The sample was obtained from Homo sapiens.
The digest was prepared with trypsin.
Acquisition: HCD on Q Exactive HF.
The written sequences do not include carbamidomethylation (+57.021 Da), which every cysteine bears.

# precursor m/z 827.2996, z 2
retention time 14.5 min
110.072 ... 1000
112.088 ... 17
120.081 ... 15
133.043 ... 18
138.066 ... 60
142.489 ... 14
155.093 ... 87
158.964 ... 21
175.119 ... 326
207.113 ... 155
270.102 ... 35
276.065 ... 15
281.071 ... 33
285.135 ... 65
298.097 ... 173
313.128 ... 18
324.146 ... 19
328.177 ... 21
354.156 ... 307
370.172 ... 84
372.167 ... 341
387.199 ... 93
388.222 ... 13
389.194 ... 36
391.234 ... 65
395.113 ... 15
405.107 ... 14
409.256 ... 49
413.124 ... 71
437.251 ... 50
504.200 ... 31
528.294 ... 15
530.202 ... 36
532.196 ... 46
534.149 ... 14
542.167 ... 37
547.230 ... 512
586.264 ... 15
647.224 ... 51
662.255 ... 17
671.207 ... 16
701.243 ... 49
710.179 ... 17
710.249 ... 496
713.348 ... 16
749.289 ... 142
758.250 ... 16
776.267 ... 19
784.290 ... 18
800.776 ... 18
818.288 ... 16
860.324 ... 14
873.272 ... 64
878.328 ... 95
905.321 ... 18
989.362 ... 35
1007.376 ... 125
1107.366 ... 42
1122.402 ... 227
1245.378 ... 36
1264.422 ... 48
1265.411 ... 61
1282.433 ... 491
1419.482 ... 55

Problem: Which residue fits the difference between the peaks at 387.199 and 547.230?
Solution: Observed 160.031, residue mass 160.031, matched to cysteine (C) with carbamidomethylation.

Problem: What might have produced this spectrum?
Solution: SFHCDEESDCPDR
Match confidence: 99%
Runners-up: none in contention

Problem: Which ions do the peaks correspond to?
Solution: 110.072 (imm. H), 547.230 (y4), 710.249 (y11^2), 1282.433 (y10), 372.167 (b3), 175.119 (y1), 354.156 (b3-H2O), 1122.402 (y9), 298.097 (HC internal), 207.113 (a2), 749.289 (y6), 1007.376 (y8), 878.328 (y7), 387.199 (y3), 370.172 (y3-NH3), 413.124 (HCD internal), 285.135 (FH internal), 1265.411 (y10-NH3), 1419.482 (y11), 647.224 (b5), 701.243 (y11-H2O^2), 1264.422 (y10-H2O), 532.196 (b4), 1107.366 (b9), 542.167 (HCDE internal), 530.202 (y4-NH3), 270.102 (HC-CO internal), 989.362 (y8-H2O), 504.200 (a4), 776.267 (b6), 133.043 (imm. C(cam)), 662.255 (y5), 112.088 (imm. R-NH3), 818.288 (parent-H2O^2), 758.250 (b6-H2O), 276.065 (CD internal), 120.081 (imm. F), 860.324 (y7-H2O), 534.149 (CDEE internal), 405.107 (CDE internal)

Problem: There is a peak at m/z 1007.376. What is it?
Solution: The peak at m/z 1007.376 is assigned to y8, which represents the last 8 residues (EESDCPDR), charge 1+.

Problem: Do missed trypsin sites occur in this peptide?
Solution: There are none.